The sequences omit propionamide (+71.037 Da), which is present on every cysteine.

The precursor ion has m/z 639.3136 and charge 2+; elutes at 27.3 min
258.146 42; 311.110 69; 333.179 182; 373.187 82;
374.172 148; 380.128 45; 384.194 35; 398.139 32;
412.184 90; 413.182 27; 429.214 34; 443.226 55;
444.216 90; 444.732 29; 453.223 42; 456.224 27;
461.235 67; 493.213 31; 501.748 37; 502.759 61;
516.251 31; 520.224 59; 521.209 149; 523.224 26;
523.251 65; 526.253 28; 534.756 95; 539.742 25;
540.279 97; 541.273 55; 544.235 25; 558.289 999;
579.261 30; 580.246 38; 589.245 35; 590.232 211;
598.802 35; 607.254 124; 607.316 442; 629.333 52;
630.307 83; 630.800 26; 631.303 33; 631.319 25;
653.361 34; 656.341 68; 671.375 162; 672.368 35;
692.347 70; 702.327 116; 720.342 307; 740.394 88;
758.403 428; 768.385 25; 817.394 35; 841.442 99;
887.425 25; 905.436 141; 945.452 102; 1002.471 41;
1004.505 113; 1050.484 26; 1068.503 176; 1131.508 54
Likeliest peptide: none found
Observed mass: 1276.613 Da

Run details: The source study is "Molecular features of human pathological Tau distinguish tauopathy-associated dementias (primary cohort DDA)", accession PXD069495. The sample was taken from Homo sapiens. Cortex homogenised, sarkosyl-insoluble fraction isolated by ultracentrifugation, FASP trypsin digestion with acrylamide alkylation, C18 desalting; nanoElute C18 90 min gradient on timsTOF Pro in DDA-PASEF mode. Sample conditions: material: cerebral cortex; clinical group: chronic traumatic encephalopathy; extract: sarkosyl-insoluble fraction. Proteolysis: trypsin. Acquisition instrument: timsTOF Pro.